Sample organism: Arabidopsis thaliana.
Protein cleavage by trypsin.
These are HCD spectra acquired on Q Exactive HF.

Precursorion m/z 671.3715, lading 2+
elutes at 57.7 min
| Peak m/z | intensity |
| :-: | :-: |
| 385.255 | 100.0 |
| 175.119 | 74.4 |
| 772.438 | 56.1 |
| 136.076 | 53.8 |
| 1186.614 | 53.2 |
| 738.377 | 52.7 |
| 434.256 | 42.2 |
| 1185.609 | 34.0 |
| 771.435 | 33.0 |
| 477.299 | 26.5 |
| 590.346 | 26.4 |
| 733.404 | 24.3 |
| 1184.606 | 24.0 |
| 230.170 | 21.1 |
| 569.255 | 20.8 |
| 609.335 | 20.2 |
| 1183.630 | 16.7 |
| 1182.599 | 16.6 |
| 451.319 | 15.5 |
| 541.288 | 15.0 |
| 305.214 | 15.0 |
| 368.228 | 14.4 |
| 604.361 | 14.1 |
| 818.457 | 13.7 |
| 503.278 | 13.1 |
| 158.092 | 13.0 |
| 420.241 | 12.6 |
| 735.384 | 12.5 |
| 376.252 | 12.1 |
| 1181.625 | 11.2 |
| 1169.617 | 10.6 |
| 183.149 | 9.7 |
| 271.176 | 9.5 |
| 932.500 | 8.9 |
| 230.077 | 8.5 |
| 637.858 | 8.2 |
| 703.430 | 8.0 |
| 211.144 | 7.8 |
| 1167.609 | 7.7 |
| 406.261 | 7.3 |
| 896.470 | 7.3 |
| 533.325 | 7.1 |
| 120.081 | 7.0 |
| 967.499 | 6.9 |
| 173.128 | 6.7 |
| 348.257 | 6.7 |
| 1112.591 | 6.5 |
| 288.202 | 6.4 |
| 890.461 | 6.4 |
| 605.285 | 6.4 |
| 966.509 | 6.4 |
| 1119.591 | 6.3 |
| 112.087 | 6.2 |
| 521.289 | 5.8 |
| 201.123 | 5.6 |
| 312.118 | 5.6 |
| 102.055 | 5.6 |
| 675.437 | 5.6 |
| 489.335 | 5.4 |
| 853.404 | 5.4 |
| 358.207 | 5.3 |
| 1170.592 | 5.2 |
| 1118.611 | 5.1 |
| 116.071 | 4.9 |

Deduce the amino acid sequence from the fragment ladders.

In neutral form, the 2+ precursor at m/z 671.3715 has a mass of 1340.728 Da.

Reading the y ions from the C-terminus, with water plus a proton (19.018) as the start:
y1 175.119: +156.101 = R
y2 288.202: +113.083 = L/I
y 609.335: +321.133 = a gap, not read here
y 738.377: +129.042 = E
y 853.404: +115.027 = D
Last y ion to whole peptide (MH+): 488.33 = a gap, perhaps A + L/I, after taking off the terminal +304.21

b series, read from the N-terminus, starting from a proton (1.007):
b1 376.252: +375.245 = A with the terminal +304.21
b2 489.335: +113.083 = L/I
b3 604.361: +115.026 = D
b4 733.404: +129.043 = E
b5 896.470: +163.066 = Y
b6 967.499: +71.029 = A
b8 1167.609: +200.110 = a gap, perhaps L/I + S, or T + V
Interval from the last b ion to the full peptide (MH+ less H2O): 156.12 = R

Given the precursor mass, the b ion at 967.499 and the y ion at 288.202 break bonds that are 87.04 apart: S

Peptide match (tmtpro)-AIDEYASLR; calc. mass 1340.726 Da. Telling L from I takes more than these masses.

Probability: 99%
Peak identities: {"y1": 175.12, "immonium Y": 136.08, "y6": 738.38, "b4": 733.40, "y5": 609.34, "cleaved tag": 305.21, "b3": 604.36, "y1-NH3": 158.09, "b1": 376.25, "y2-NH3": 271.18, "b8": 1167.61, "b5": 896.47, "b6": 967.50, "a1": 348.26, "y2": 288.20, "immonium R-NH3": 112.09, "immonium E": 102.06, "b2": 489.34, "y7": 853.40, "y3-NH3": 358.21}